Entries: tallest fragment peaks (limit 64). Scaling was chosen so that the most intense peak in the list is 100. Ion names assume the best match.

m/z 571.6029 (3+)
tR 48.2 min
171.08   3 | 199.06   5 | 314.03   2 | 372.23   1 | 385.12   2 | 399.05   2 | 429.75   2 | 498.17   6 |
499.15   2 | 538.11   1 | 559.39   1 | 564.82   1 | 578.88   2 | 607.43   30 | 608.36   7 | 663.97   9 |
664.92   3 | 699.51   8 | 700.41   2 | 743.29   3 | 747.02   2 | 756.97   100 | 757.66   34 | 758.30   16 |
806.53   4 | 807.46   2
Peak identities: -
Best match: none found
Neutral mass: 1711.787 Da

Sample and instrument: Digestion enzyme: trypsin. Note that fragmentation was by CID. Expect fragment mass errors of up to 0.5 m/z.